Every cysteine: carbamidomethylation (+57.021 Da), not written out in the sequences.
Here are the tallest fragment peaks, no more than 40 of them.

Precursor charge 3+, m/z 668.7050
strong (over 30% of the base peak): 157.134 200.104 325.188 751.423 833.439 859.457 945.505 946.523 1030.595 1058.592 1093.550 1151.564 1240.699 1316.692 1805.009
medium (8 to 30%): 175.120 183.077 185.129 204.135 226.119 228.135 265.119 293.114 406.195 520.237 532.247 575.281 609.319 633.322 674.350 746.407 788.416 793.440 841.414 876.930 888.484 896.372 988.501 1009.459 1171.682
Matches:
1. AQAVRPQHGLLSLLNSDGK 0.99
Elemental formula: C86H146N28O27
Theoretical neutral mass: 2003.0912 Da
Mass error: +1.0 ppm
Bond coverage: 11 of 18
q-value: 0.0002
Source protein: Integral membrane protein (SRIMR7_19585, A0ABY3Z2N9)
Protein positions: 2-20
Precursor neutral mass: 2003.093 Da
Annotation: 204.14: y2; 406.20: y4; 520.24: y5; 633.32: y6; 746.41: y7; 833.44: y8; 946.52: y9; 1805.01: y17; 200.10: b2; 751.42: b7; 888.48: b8; 945.51: b9; 1058.59: b10; 1171.68: b11; 183.08: b2-NH3; 1240.70: b12-H2O; 1030.60: a10; 226.12: internal PQ; 228.14: internal LN

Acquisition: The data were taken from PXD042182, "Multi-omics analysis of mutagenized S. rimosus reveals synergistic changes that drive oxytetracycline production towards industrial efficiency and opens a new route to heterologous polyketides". Sample: Streptomyces rimosus subsp. rimosus. The sample: material: cells. The digest was prepared with trypsin. Source instrument: Q Exactive HF. Peaks come from MaxQuant's processed lists, in which most multiply charged fragments are given as 1+.